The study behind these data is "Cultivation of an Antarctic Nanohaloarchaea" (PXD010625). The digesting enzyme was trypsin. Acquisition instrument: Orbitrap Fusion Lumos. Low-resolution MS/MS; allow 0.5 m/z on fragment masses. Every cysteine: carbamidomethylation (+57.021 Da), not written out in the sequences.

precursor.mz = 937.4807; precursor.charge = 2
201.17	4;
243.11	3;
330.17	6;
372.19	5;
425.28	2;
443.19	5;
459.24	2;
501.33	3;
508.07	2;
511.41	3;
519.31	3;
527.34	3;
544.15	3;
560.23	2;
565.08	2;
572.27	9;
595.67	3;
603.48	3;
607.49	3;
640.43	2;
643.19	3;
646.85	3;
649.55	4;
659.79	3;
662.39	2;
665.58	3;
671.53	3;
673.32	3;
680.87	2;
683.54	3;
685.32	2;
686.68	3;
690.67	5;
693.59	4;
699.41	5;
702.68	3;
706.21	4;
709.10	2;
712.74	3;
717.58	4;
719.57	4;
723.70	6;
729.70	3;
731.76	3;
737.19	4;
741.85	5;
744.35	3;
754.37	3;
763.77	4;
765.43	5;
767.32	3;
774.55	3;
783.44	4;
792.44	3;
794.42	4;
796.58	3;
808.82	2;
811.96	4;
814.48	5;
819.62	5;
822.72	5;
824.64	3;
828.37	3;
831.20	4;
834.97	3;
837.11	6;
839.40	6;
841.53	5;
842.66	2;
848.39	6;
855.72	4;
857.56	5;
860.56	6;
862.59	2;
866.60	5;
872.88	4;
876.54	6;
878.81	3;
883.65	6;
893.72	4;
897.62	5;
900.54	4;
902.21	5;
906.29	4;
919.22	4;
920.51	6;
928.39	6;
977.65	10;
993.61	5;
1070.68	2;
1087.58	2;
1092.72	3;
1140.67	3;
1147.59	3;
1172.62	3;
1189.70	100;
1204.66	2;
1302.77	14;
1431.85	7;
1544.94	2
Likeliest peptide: AEELQ(+0.98)IPDETFQAIIR
Conf.: very high, 99%
PTMs: deamidation on Q5; Formula: C83H132N20O29; Precursor error: -0.0 ppm; Intensity explained: 35%; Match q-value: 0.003; Residues the ladder does not order: A1-E2, P7-D8, E9-R16
Identified fragments: b2 at 201.17, b3 at 330.17, b4-H2O at 425.28, b4 at 443.19, b5 at 572.27, b6 at 685.32, a7 at 754.37, b7-NH3 at 765.43, y8 at 977.65, y10-NH3 at 1172.62, y10 at 1189.70, y11 at 1302.77, y12 at 1431.85, y13 at 1544.94